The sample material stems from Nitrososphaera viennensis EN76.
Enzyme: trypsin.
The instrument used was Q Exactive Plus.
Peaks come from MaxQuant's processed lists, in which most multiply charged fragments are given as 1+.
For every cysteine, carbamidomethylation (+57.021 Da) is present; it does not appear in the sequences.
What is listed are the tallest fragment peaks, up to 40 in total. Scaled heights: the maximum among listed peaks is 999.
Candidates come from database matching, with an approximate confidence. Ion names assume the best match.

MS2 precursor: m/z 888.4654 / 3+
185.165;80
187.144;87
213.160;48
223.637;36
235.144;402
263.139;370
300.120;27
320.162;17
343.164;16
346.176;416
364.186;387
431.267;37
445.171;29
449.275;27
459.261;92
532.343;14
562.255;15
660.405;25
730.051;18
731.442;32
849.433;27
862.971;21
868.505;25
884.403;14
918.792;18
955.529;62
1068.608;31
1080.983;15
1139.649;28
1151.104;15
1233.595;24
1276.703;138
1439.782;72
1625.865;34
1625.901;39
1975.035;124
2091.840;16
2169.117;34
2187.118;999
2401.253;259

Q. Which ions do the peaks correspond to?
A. 2187.118 -> y21, 346.176 -> b3-H2O, 235.144 -> a2, 364.186 -> b3, 263.139 -> b2, 2401.253 -> y23, 1276.703 -> y13, 1975.035 -> y19, 459.261 -> b4-H2O, 1439.782 -> y14, 955.529 -> y10, 2169.117 -> y21-H2O, 1625.865 -> y16, 731.442 -> y8, 1068.608 -> y11, 1139.649 -> y12, 300.120 -> internal PDS, 868.505 -> y9, 660.405 -> y7, 862.971 -> y17²⁺, 532.343 -> y5

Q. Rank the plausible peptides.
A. YVTLPDSYVSVYHALSHAGASIGKK
Assignment confidence: firm

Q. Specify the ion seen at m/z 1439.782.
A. At m/z 1439.782: y14, corresponding to the last 14 residues (YHALSHAGASIGKK), charge 1+.